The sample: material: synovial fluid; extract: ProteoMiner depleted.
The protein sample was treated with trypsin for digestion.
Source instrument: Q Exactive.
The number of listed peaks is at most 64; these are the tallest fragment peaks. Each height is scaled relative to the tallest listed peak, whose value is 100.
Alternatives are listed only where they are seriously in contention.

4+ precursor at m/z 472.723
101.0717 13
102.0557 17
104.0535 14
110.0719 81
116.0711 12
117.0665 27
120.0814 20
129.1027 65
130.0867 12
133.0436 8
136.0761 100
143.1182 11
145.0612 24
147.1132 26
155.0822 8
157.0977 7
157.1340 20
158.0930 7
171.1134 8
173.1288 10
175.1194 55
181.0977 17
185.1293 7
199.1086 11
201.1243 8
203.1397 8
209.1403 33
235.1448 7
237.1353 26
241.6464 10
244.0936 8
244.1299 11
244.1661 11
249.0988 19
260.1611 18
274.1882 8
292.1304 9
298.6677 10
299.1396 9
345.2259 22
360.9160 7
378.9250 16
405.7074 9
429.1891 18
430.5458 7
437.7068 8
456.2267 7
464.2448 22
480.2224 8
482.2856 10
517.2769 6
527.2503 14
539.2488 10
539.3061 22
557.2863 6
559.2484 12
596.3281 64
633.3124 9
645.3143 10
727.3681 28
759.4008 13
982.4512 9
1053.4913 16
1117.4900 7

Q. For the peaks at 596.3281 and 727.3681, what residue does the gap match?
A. Subtraction gives 131.0400, which matches the residue mass of methionine (M) (131.0405).

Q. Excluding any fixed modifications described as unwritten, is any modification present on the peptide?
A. Yes, modified as follows: oxidation on M11.

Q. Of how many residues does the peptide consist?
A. 18 amino acid residues.

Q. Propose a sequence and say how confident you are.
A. SGVYQHVAGDM(+15.99)MGGHAVR, probability 95%

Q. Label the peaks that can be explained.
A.
175.1194: y1
274.1882: y2
345.2259: y3
482.2856: y4
241.6464: y4^2+
539.3061: y5
596.3281: y6
298.6677: y6^2+
727.3681: y7
437.7068: y8^2+
1117.4900: y11
559.2484: y11^2+
145.0612: b2
244.1299: b3
158.0930: y1-NH3
405.7074: y8-CH4SO^2+
429.1891: y8-NH3^2+
982.4512: y10-CH4SO
1053.4913: y11-CH4SO
527.2503: y11-CH4SO^2+
117.0665: a2
129.1027: int(GV-CO)
143.1182: int(VA-CO)
157.0977: int(GV)
171.1134: int(VA)
209.1403: int(HV-CO)
237.1353: int(HV)
244.0936: int(AGD)
292.1304: int(YQ)
101.0717: imm Q
104.0535: imm M
110.0719: imm H
136.0761: imm Y